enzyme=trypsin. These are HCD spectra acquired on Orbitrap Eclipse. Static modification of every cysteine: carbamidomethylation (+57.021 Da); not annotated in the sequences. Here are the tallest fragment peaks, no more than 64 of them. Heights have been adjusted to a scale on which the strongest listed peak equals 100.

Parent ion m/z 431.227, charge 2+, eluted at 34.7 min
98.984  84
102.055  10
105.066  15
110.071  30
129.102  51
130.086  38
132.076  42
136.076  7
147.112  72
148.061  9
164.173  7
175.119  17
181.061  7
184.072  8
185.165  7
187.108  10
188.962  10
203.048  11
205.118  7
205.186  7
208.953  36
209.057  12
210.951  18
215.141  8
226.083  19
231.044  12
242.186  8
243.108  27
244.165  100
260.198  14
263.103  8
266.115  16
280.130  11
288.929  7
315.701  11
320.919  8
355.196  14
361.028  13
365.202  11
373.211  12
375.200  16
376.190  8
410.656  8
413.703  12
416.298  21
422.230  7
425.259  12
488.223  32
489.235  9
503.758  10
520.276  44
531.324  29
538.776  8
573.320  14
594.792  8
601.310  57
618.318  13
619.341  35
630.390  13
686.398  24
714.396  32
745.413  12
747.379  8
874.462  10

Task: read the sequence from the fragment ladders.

The precursor m/z of 431.227 at charge 2+ translates to a neutral mass of 860.439 Da.

y ladder from the C-terminus, baseline water + proton = 19.018:
y1 147.112: +128.094 = K
y2 244.165: +97.053 = P
y3 373.211: +129.046 = E
y4 520.276: +147.065 = F
y5 619.341: +99.065 = V
Delta mass, final y ion to intact peptide (MH+): 242.11 = a gap (could be N + Q, in either order)

What the steps support is [242.11]VFEPK; they leave the rest open.

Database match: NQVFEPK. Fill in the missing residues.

- NQ: calculated 242.102, observed 242.11
Whole peptide: calculated 860.439 Da, measured 860.439.

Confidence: very high, 99%
Fragment annotation: y1 (147.112) | y2 (244.165) | y3 (373.211) | y4 (520.276) | y5 (619.341) | b2 (243.108) | y1-H2O (129.102) | y1-NH3 (130.086) | y3-H2O (355.196) | y6-H2O++ (365.202) | b2-NH3 (226.083) | int QVF (375.200) | Imm-E (102.055)